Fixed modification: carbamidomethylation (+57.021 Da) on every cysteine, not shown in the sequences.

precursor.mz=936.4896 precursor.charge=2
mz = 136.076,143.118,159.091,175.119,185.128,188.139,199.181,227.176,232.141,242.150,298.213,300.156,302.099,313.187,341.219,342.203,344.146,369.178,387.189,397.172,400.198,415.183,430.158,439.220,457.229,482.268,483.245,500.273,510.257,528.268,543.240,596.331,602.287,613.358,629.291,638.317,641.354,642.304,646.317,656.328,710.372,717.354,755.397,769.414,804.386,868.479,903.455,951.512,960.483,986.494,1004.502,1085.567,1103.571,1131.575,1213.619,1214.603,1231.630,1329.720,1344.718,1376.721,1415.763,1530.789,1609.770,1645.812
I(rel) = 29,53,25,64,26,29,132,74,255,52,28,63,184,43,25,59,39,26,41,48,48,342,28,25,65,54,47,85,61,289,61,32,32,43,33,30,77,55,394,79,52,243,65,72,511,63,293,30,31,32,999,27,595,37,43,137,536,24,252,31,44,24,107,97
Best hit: LIDDALQVTVSAPTTDGR 99%
Mods: none
Chemical formula: C79H134N22O30
Calculated monoisotopic mass: 1870.9636 Da
Error: +0.5 ppm
Cleavages seen: 13 of 17
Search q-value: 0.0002
Protein: Serine-protein kinase RsbW (rsbW1, A0ABY3YYJ6)
Position in protein: 76-93
Species: Streptomyces rimosus
Measured neutral mass: 1870.965 Da
Explained peaks: 175.12 (y1); 185.13 (internal AL); 199.18 (a2); 227.18 (b2); 232.14 (y2); 242.15 (internal LQ); 300.16 (internal DAL); 302.10 (internal DDA); 313.19 (internal ALQ); 341.22 (internal LQV); 342.20 (b3); 344.15 (internal IDD); 415.18 (internal IDDA); 439.22 (b4-H2O); 457.23 (b4); 500.27 (a5); 510.26 (b5-H2O); 528.27 (b5); 613.36 (a6); 629.29 (y6-NH3); 641.35 (b6); 646.32 (y6); 717.35 (y7); 769.41 (b7); 804.39 (y8); 868.48 (b8); 903.46 (y9); 951.51 (b9-H2O); 986.49 (y10-H2O); 1004.50 (y10); 1085.57 (y11-H2O); 1103.57 (y11); 1213.62 (y12-H2O); 1214.60 (y12-NH3); 1231.63 (y12); 1344.72 (y13); 1415.76 (y14); 1530.79 (y15); 1645.81 (y16)

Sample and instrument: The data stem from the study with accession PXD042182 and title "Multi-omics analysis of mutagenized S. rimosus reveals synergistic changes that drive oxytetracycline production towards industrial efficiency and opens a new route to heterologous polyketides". Biological source: Streptomyces rimosus subsp. rimosus. Recorded for this sample: material: cells. The proteins had been digested by trypsin. Instrument for these spectra: Q Exactive HF. The software merged each recognised isotope cluster into one peak at charge 1.